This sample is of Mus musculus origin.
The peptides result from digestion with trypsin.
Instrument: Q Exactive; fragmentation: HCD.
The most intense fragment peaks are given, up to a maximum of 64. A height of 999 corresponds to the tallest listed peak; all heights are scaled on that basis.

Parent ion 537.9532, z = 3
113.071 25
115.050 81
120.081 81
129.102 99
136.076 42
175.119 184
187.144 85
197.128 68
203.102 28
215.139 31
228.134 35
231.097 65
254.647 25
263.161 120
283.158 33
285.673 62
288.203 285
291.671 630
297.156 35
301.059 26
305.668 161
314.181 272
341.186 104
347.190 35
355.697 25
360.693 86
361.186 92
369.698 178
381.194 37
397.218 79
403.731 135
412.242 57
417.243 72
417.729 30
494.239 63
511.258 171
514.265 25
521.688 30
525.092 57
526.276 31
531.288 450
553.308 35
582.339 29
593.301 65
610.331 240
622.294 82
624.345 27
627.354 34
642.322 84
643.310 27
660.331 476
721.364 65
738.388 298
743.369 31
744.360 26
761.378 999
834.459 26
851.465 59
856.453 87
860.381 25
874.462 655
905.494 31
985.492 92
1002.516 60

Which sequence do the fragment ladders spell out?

The precursor at m/z 537.9532, charge 3+, has a neutral mass of 1610.838 Da.

y series, reading in from the C-terminus, initial value water plus a proton (19.018):
y1 175.119: +156.101 = R
y2 288.203: +113.084 = L/I
y3 417.243: +129.040 = E
y4 531.288: +114.045 = N
y5 660.331: +129.043 = E
y6 761.378: +101.047 = T
y7 874.462: +113.084 = L/I
y8 1002.516: +128.054 = Q
The last y ion falls 609.33 short of MH+, which corresponds to a stretch of undetermined residues

Reading the b ions from the N-terminus, with a proton (1.007) as the start:
b ion 397.218: +396.211 = a stretch of undetermined residues
b ion 511.258: +114.040 = N
b ion 610.331: +99.073 = V
b ion 738.388: +128.057 = Q
b ion 851.465: +113.077 = L/I

So far the sequence reads (396.211 Da)NVQLTENELR, with masses in place of the unread parts. L is written for L/I.

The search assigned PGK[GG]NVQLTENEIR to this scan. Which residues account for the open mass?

Gap 396.211 -> PGK[GG] (396.212)
The peptide's calculated mass is 1610.838 Da.

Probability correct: 0.99
Peak assignments: y1 +R (175.119), y2 +I (288.203), y3 +E (417.243), y4 +N (531.288), y5 +E (660.331), y6 +T (761.378), y6++ (381.194), y7 +L (874.462), y8 +Q (1002.516), b3 +PGK[GG] (397.218), b4 +N (511.258), b5 +V (610.331), b5++ (305.668), b6 +Q (738.388), b6++ (369.698), b7 +L (851.465), y4-NH3 (514.265), y5-H2O (642.322), y5-NH3 (643.310), y6-H2O (743.369), y7-H2O (856.453), y8-NH3 (985.492), b4-NH3 (494.239), b5-NH3 (593.301), b5-NH3++ (297.156), b6-NH3 (721.364), b6-H2O++ (360.693), b6-NH3++ (361.186), b7-NH3++ (417.729), a5 (582.339), internal LT-CO (187.144), internal LT-H2O (197.128), internal TE-CO (203.102), internal LT (215.139), internal VQ (228.134), internal TE (231.097)